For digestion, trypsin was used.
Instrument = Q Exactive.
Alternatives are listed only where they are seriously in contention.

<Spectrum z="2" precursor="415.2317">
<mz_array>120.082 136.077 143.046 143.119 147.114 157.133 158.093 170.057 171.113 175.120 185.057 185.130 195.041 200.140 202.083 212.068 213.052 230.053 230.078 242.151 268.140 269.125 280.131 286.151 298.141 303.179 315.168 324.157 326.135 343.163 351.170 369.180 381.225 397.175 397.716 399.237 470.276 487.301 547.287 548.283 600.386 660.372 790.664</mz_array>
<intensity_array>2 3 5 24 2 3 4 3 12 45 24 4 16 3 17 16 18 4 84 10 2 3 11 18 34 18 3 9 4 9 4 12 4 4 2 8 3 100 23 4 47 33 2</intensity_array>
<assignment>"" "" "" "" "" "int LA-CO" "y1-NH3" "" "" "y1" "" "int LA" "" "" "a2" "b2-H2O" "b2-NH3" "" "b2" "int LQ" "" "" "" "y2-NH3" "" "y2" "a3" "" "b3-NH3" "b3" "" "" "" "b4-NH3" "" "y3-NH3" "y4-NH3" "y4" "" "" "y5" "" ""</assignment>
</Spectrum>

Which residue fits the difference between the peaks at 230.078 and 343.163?
A difference of 113.085 is observed; it matches leucine or isoleucine (L/I), residue mass 113.084.

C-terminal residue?
It is arginine (R).

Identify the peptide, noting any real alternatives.
DNLALQR
Match confidence: 0.85
Other possibilities: another sequence or form (prob. 0.15)

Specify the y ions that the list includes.
y1, y2, y4 and y5.

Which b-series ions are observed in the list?
b2 and b3.

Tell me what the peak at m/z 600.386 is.
mz=600.386; ion=y5; description=the last 5 residues (LALQR), charge 1+